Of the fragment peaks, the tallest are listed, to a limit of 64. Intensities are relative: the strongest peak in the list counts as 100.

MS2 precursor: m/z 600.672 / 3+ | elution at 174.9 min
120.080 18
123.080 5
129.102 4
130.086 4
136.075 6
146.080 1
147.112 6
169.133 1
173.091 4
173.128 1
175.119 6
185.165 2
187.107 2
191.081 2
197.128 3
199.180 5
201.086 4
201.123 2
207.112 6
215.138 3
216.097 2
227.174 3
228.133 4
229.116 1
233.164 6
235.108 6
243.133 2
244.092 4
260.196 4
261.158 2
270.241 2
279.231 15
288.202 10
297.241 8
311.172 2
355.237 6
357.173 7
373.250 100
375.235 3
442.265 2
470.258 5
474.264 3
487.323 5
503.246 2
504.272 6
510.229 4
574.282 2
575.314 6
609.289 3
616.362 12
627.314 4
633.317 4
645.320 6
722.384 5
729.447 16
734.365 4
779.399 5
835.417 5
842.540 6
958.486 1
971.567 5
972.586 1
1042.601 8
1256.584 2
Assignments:
y1-H2O	129.10
y1-NH3	130.09
y1	147.11
b2	187.11
y2	260.20
b4-H2O	357.17
internal-LLEN	470.26
y4	487.32
b5	503.25
b6	574.28
y5	616.36
b7-H2O	627.31
b7	645.32
y6	729.45
y7	842.54
b10	958.49
y8	971.57
y9	1042.60
Possible peptides:
- VSTSQAAIAELLENIIK (99%)
Modifications: none; Molecular formula: C79H138N20O27; Calculated monoisotopic mass: 1799.0040 Da; Explained intensity: 25%; Source protein: DEP domain-containing protein 1A (DEPDC1, Q5TB30); Species: Homo sapiens; Neutral mass: 1798.994 Da; Residues whose order the peaks leave open: V1-S2, T3-Q5, N14-I15

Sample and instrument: The sample comes from Homo sapiens. Proteins were proteolysed with trypsin. MS2 fragmentation method: HCD.